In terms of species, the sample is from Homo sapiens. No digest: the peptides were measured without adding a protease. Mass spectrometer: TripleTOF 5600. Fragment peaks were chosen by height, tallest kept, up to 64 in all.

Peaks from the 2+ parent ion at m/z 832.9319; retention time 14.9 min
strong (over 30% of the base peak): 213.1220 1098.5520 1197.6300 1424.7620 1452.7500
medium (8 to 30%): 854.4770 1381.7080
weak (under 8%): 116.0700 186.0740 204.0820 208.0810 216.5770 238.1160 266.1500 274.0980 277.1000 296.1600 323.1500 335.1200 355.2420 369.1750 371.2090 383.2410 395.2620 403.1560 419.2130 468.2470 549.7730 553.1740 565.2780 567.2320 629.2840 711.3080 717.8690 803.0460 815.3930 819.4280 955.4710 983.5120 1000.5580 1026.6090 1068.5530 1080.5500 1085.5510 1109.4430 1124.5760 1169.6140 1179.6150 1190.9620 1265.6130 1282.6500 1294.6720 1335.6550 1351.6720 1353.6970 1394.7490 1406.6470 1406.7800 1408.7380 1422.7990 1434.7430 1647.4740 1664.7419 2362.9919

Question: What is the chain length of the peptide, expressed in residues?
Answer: Peptide length = 16 residues.

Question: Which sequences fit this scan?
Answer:
1. SPVVVRTDEDVPSAPP (prob. 0.99)

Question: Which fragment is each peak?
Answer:
116.0700  y1
213.1220  y2
266.1500  b3-H2O
355.2420  a4
371.2090  y4
383.2410  b4
395.2620  internal PVVV
419.2130  b8-NH3++
468.2470  y5
549.7730  b10++
717.8690  b14-H2O++
854.4770  b8
983.5120  b9
1080.5500  b10-H2O
1098.5520  b10
1169.6140  a11
1179.6150  b11-H2O
1197.6300  b11
1265.6130  y12-NH3
1282.6500  y12
1294.6720  b12
1353.6970  a13
1381.7080  b13
1424.7620  a14
1434.7430  b14-H2O
1452.7500  b14